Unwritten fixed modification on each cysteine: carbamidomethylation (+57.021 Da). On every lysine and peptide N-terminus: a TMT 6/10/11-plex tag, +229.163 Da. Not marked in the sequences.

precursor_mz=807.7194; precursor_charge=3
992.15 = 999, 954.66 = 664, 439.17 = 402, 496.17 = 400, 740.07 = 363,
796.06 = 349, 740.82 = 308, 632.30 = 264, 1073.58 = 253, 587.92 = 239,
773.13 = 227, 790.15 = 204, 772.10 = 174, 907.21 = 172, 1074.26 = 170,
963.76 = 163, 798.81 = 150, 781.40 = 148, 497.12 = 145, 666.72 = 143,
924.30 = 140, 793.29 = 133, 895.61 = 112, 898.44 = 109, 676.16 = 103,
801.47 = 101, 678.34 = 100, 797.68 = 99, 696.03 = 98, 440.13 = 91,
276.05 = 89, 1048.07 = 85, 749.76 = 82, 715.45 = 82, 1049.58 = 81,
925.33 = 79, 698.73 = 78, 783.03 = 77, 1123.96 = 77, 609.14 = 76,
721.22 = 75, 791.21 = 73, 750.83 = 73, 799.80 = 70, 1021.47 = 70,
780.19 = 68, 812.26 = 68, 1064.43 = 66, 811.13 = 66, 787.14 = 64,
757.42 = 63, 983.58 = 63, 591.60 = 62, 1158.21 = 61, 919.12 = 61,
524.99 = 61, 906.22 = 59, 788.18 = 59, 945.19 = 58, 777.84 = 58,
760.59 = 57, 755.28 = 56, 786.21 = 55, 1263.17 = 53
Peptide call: AESECLESGASFLDSLGYTR
Probability correct: 0.99
Modifications: only the fixed ones; Molecular formula: C100[13C]4H162N25[15N]O38S; Monoisotopic mass: 2420.1369 Da; Share of listed intensity explained: 54%; Cleavages seen: 8 of 19; Protein match: Rho GTPase-activating protein 32 (Arhgap32, Q811P8); Location: 807-826; Precursor neutral mass: 2420.136 Da; Order not fixed by the main ion series: A1-A10, L13-S15
Assignments:
992.15 = 999 "b17²⁺", 954.66 = 664 "b16-H2O²⁺", 439.17 = 402 "y3", 496.17 = 400 "y4", 740.07 = 363 "b12-H2O²⁺",
796.06 = 349 "?", 740.82 = 308 "?", 632.30 = 264 "b10²⁺", 1073.58 = 253 "b18²⁺", 587.92 = 239 "?",
773.13 = 227 "?", 790.15 = 204 "?", 772.10 = 174 "?", 907.21 = 172 "b15²⁺ or y8-NH3", 1074.26 = 170 "?",
963.76 = 163 "b16²⁺", 798.81 = 150 "?", 781.40 = 148 "?", 497.12 = 145 "y4+i", 666.72 = 143 "b11-H2O²⁺",
924.30 = 140 "y8", 793.29 = 133 "y7-H2O", 895.61 = 112 "?", 898.44 = 109 "?", 676.16 = 103 "b11²⁺",
801.47 = 101 "?", 678.34 = 100 "y6-H2O or y13-H2O²⁺", 797.68 = 99 "?", 696.03 = 98 "?", 440.13 = 91 "y3+i",
276.05 = 89 "y2", 1048.07 = 85 "?", 749.76 = 82 "b12²⁺", 715.45 = 82 "?", 1049.58 = 81 "?",
925.33 = 79 "y8+i", 698.73 = 78 "?", 783.03 = 77 "?", 1123.96 = 77 "b19²⁺", 609.14 = 76 "y5",
721.22 = 75 "?", 791.21 = 73 "?", 750.83 = 73 "?", 799.80 = 70 "?", 1021.47 = 70 "?",
780.19 = 68 "?", 812.26 = 68 "?", 1064.43 = 66 "b18-H2O²⁺", 811.13 = 66 "?", 787.14 = 64 "?",
757.42 = 63 "?", 983.58 = 63 "?", 591.60 = 62 "?", 1158.21 = 61 "?", 919.12 = 61 "?",
524.99 = 61 "?", 906.22 = 59 "?", 788.18 = 59 "?", 945.19 = 58 "?", 777.84 = 58 "?",
760.59 = 57 "?", 755.28 = 56 "?", 786.21 = 55 "?", 1263.17 = 53 "?"

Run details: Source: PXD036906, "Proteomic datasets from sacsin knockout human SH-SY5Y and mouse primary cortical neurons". The biological material was derived from Mus musculus. Peptides were produced with trypsin as the protease. Fragmented by CID. Fragment masses are of low resolution, good to about 0.5 m/z.